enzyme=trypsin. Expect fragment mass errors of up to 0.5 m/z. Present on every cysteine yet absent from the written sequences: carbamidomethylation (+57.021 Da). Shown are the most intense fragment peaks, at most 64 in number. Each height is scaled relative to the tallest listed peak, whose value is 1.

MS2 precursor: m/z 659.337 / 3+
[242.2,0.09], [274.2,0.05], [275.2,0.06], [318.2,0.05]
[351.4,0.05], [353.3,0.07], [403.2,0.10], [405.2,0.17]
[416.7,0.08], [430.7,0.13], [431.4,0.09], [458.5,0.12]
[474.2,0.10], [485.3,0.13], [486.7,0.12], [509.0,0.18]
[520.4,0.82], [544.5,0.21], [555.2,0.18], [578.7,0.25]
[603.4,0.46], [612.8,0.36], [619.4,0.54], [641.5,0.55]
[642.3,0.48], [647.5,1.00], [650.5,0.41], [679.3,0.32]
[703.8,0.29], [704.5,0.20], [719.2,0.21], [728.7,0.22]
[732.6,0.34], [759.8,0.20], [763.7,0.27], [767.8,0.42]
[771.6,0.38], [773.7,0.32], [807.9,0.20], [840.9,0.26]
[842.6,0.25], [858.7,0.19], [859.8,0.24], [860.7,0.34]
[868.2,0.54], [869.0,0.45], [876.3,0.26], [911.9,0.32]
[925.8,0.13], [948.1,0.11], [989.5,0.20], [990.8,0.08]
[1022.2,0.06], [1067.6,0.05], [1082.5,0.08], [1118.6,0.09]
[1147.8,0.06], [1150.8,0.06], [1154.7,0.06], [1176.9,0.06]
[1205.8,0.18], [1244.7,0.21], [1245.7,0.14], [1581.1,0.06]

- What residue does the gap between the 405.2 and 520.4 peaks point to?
  A difference of 115.2 is observed; it matches aspartate (D), residue mass 115.0.

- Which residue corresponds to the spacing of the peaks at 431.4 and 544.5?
  Measured gap 113.1 versus residue mass 113.1: a match to leucine or isoleucine (L/I).

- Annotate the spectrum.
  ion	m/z
y2	242.2
y3	405.2
y4	520.4
y5	619.4
y6	732.6
y7	860.7
y8	989.5
y9	1118.6
y10	1205.8
y10++	603.4
y13++	773.7
b3	318.2
b4	431.4
b5	544.5
b7	771.6
b8	858.7
b11	1244.7
b12++	679.3
b15++	868.2
b16++	911.9
y7-H2O	842.6
b6-NH3	641.5
b9-H2O++	485.3
b11 13C	1245.7

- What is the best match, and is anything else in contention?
  TTDILNISEEQLVDYSK(+8.01)
Posterior probability: 0.99